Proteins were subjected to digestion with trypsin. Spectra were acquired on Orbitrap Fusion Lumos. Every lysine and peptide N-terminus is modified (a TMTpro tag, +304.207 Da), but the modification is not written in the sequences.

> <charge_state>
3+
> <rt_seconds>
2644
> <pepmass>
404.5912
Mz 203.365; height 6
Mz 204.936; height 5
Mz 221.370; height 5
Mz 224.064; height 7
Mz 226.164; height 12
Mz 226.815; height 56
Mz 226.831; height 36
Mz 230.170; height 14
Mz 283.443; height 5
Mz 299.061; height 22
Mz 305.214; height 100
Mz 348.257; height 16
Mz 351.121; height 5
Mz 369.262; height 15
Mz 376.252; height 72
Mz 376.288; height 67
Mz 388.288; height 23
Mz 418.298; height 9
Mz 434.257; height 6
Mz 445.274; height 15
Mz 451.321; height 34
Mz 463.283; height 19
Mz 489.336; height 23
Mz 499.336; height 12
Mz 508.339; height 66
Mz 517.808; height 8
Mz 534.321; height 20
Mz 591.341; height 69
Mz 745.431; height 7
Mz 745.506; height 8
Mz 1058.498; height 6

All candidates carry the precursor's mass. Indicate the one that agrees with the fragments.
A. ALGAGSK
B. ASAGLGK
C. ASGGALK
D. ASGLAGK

B (ASAGLGK). Matches among the b and y ions: 4 for A, 7 for B, 4 for C and 5 for D.

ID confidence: very strong, 98%
Labelled peaks:
451.321 → y1
226.164 → y1++
508.339 → y2
376.252 → b1
463.283 → b2
534.321 → b3
591.341 → b4
445.274 → b2-H2O
348.257 → a1
305.214 → whole tag